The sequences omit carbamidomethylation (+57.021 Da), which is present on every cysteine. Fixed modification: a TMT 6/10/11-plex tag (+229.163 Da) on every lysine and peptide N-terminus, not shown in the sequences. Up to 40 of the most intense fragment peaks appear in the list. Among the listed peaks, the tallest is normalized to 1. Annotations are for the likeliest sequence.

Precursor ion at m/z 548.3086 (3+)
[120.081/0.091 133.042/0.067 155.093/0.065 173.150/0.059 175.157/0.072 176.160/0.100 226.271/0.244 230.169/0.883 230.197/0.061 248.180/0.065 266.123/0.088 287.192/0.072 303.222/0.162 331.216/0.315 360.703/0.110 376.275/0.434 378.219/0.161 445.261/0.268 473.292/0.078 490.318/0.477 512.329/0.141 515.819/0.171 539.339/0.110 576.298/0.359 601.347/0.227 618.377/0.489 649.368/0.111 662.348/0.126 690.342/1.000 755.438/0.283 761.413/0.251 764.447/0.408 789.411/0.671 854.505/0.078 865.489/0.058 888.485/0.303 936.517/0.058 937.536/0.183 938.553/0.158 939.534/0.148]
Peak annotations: 690.342 [b4]; 230.169 [tag ion]; 789.411 [b5]; 618.377 [y3]; 490.318 [y2]; 376.275 [y1]; 576.298 [b3]; 331.216 [b1]; 888.485 [b6]; 755.438 [y4]; 445.261 [b2]; 761.413 [a5]; 601.347 [y3-NH3]; 303.222 [a1]; 378.219 [y4++]; 662.348 [a4]; 266.123 [HQ internal]; 854.505 [y5]; 473.292 [y2-NH3]
Ranking:
1) TNMNVVHQNK [0.99]
Modifications: only the fixed ones; Chemical formula: C64[13C]8H121N19[15N]2O20S; Calculated mass: 1641.9027 Da; Error: +0.8 ppm; Matched intensity: 72%; Backbone bonds with an ion: 9 of 9; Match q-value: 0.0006; Protein: Aftiphilin (AFTPH, Q6ULP2); Position in protein: 157-166; Taxon: Homo sapiens; Observed mass: 1641.904 Da; Order not fixed by the main ion series: none

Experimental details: The sample was prepared from Homo sapiens. Sample conditions: strain: SaOS-2; material: osteosarcoma cells; tmt mix: MST4 overexpression and empty vector control, three replicates each. The digest was prepared with trypsin. The fragmentation method was HCD, and the measurements were made on Orbitrap Fusion.